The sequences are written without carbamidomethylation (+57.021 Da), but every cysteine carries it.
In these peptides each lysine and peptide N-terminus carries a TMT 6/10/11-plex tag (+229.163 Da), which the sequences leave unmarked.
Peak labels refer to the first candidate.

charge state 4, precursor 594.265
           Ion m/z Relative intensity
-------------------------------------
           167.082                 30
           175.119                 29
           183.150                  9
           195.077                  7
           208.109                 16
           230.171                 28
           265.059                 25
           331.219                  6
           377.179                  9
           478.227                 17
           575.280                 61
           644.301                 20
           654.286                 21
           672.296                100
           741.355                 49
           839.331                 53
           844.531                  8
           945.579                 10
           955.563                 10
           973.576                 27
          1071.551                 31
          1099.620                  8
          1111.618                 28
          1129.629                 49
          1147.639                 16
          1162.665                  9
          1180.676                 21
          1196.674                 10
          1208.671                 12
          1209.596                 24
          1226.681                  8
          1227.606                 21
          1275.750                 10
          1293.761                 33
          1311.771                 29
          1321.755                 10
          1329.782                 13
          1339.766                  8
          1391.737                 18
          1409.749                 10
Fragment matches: y1 (175.119), y3 (377.179), y4 (478.227), y5 (575.280), y7 (839.331), b1 (331.219), b5 (1071.551), y6-H3PO4 (644.301), y7-H3PO4 (741.355), b4-H3PO4 (844.531), b5-H3PO4 (973.576), b7-H3PO4 (1227.606), b7-H2O 2+ (654.286), tag ion (230.171)
Peptide call: TS[Phospho]SKESS[Phospho]PIPS[Phospho]PTSDR
Match confidence: weak, 40%
Alternative assignments: TSS[Phospho]KESS[Phospho]PIPS[Phospho]PTSDR, very weak, 25%; TSSKES[Phospho]S[Phospho]PIPS[Phospho]PTSDR, very weak, 10%; TS[Phospho]SKES[Phospho]SPIPS[Phospho]PTSDR, very weak, 10%
The doubt is over which residue is modified.
From protein: Spectrin beta chain, non-erythrocytic 1 (SPTBN1, Q01082) | Protein positions: 2159-2174 | Neutral mass: 2373.031 Da

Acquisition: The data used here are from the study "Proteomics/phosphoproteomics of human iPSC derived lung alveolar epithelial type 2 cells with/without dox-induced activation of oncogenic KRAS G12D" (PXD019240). The sample was taken from Homo sapiens. Sample conditions: strain: iPSC line with NKX2-1 GFP and SFTPC tdTomato reporters; material: iPSC-derived alveolar epithelial type 2 cells; genotype: doxycycline-inducible KRAS G12D in AAVS1; extract: phosphopeptide enrichment; tmt mix: doxycycline vs vehicle. For digestion, trypsin was used. Spectra from Q Exactive HF-X. Fragment peaks have been charge-reduced to 1+ wherever their charge could be determined.